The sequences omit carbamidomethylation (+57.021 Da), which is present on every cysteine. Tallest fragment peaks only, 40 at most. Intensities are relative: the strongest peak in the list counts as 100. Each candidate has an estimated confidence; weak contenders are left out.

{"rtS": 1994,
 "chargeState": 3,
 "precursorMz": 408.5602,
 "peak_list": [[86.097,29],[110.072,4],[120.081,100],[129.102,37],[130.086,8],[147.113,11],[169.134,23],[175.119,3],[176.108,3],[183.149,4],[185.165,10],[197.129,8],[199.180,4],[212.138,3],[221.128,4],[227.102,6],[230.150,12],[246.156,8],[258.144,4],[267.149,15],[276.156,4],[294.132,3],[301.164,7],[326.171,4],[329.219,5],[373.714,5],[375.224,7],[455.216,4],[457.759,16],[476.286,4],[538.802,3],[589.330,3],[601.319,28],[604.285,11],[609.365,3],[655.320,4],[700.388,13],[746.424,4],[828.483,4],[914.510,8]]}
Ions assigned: y1 +K 147.113 | y2 +E 276.156 | y3 +V 375.224 | y5 +PE 601.319 | y5^2+ 301.164 | y6 +V 700.388 | y7 +K 828.483 | y9^2+ +FT 538.802 | y1-18 129.102 | y1-17 130.086 | y2-18 258.144 | a2 267.149 | internal VP-28 169.134 | internal VP 197.129 | internal TK-18 212.138 | internal PE 227.102 | internal TK 230.150 | internal VPE 326.171 | internal TKV 329.219 | internal PEVE 455.216 | internal FTKV 476.286 | imm F 120.081
Candidate peptides: {"FFTKVPEVEK": "99%"}
Modified residues: none; Mass error: -0.8 ppm; Intensity explained: 71%; Backbone bonds with an ion: 7 of 9; Protein: Adrenodoxin reductase (FRAAL2849, Q0RLW0); Protein positions: 60-69; Neutral mass: 1222.659 Da; Order not fixed by the main ion series: F2-T3, P6-E7

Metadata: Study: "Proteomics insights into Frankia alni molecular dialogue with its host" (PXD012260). Biological source: Frankia alni ACN14a. Sample conditions: strain: ACN14a. The enzyme used for digestion was trypsin. Source instrument: Q Exactive.